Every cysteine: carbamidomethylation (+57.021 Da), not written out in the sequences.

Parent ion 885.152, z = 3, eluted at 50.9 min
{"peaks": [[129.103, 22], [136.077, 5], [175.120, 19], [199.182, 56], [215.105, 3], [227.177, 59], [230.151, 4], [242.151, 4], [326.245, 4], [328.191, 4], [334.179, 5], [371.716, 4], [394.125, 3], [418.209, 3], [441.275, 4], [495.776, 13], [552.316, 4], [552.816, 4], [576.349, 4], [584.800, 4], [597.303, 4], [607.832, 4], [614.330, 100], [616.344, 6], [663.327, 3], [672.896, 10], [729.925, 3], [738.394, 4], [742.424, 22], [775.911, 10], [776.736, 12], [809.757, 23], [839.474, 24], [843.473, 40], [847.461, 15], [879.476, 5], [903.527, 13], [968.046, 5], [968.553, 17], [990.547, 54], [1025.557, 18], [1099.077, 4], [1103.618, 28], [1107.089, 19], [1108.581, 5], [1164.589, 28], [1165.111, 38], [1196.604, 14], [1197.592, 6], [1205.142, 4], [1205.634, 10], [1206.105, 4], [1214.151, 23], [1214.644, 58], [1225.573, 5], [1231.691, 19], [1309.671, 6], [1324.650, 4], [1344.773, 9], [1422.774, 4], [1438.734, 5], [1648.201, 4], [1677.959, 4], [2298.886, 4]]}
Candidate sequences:
1. ILVDYDEKGYLLQIFTKPVQDR (almost certain)
Mods: none; Protein match: 4-hydroxyphenylpyruvate dioxygenase (HPD, P32754); Species: Homo sapiens; Precursor neutral mass: 2652.434 Da; Order taken from the database: G9-Y10, P18-V19, Q20-D21
Annotated peaks: 136.077: immonium Y, 175.120: y1, 199.182: a2, 215.105: VD internal, 227.177: b2, 230.151: TK internal, 242.151: LQ internal, 326.245: b3, 328.191: LVD internal, 334.179: GYL internal, 371.716: y6++, 394.125: DYD internal, 418.209: y3, 441.275: b4, 495.776: y8++, 552.316: y9++, 552.816: y9++ isotope, 597.303: y5-NH3, 607.832: y10-NH3++, 614.330: y5, 616.344: y10++, 672.896: y11++, 742.424: y6, 775.911: b13++, 776.736: y19+++, 809.757: y20+++, 839.474: y14++, 843.473: y7, 847.461: y21+++, 879.476: precursor-NH3+++, 903.527: y15++, 968.046: y16++, 990.547: y8, 1025.557: y17++, 1103.618: y9, 1107.089: y18++, 1164.589: y19++, 1196.604: b10, 1205.142: y20-H2O++, 1205.634: y20-NH3++, 1214.151: y20++, 1214.644: y10-NH3, 1231.691: y10, 1309.671: b11, 1344.773: y11, 1422.774: b12, 1677.959: y14

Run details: The sample under study is from Homo sapiens. The enzyme used for digestion was trypsin. These are HCD spectra.